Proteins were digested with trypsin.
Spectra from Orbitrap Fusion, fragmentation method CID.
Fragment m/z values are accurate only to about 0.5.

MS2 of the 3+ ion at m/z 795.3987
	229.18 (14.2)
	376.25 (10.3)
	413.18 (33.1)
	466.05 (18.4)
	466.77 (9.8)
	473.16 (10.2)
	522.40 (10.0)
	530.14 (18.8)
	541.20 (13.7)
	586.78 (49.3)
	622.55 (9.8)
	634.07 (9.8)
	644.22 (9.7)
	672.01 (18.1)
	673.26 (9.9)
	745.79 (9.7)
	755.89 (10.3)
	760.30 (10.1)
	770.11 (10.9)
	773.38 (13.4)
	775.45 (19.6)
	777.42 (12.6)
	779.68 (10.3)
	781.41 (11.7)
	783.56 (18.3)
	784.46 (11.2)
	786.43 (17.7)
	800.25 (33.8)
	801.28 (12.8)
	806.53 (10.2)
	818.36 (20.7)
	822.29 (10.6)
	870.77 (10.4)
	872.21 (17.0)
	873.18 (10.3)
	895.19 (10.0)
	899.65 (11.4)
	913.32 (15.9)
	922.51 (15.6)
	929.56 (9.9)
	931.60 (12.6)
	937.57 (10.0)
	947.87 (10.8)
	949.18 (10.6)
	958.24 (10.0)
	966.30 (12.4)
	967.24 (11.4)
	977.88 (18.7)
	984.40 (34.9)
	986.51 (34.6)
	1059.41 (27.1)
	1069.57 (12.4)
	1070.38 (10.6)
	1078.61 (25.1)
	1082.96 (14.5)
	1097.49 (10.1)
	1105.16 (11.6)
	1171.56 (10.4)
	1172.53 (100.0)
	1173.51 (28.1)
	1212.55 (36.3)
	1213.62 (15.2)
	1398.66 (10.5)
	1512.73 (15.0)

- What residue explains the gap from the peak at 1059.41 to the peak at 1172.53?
  Delta = 113.12; match: leucine or isoleucine (L/I) (residue mass 113.08).

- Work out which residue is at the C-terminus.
  Residue: leucine or isoleucine (L/I).

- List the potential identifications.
  [TMT6plex]-ENSEELQLPENPYAQPSPI
ID confidence: near certain
Could also be: none in contention

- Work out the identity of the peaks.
  1172.53 -> b(8); 586.78 -> b(8)^2+; 1212.55 -> y(11); 986.51 -> y(9) or b(15)^2+; 800.25 -> b(5)-18; 413.18 -> y(4); 1173.51 -> b(8) 13C; 1059.41 -> b(7); 1078.61 -> b(17)^2+; 818.36 -> b(5); 775.45 -> y(7); 922.51 -> b(14)^2+; 1213.62 -> y(11) 13C; 1512.73 -> b(11); 229.18 -> y(2); 541.20 -> y(5); 1069.57 -> b(17)-18^2+; 1398.66 -> b(10); 473.16 -> b(2); 1097.49 -> y(10)-18

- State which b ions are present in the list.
  b2, b5, b7, b8, b10, b11, b14 and b17.

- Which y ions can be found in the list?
  y2, y4, y5, y7 and y11.